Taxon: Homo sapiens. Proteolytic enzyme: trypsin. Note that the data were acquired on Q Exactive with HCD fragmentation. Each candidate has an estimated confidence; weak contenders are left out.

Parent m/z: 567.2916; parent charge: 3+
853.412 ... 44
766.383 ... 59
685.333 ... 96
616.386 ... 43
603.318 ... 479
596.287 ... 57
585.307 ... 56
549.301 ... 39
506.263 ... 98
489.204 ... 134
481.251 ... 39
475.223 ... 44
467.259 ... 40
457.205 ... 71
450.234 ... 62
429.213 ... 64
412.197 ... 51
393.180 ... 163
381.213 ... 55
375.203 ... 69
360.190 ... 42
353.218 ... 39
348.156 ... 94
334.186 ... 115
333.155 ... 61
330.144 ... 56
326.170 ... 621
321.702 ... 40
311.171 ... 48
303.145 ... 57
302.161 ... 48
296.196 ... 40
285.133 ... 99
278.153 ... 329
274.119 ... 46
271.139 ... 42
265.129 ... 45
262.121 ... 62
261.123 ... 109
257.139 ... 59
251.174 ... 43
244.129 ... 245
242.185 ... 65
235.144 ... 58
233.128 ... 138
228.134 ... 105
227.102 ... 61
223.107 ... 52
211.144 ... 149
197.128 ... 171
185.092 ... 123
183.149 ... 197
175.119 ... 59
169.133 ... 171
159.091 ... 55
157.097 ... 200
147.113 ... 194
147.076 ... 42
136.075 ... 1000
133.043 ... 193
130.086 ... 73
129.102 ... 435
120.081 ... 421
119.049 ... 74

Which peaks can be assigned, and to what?
136.075 -> immonium Y | 326.170 -> int PLD | 603.318 -> y5+ | 129.102 -> y1-H2O+ | 120.081 -> immonium F | 278.153 -> y2+ | 183.149 -> int PL-CO | 147.113 -> y1+ | 133.043 -> immonium C(cam) | 169.133 -> b3-H2O++ | 393.180 -> y3+ | 211.144 -> int PL | 261.123 -> y2-NH3+ | 228.134 -> int IN | 506.263 -> y4+ | 348.156 -> int SYP | 130.086 -> y1-NH3+ | 375.203 -> int INF | 242.185 -> b2+ | 262.121 -> int NF | 333.155 -> int NFA | 766.383 -> y6+ | 330.144 -> int SYP-H2O | 585.307 -> y5-H2O+ | 302.161 -> y5++ | 853.412 -> y7+ | 616.386 -> b5+

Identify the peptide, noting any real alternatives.
IKINFAC[Carbamidomethyl]SYPLDMK, near certain

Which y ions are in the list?
y1, y2, y3, y4, y5, y6 and y7.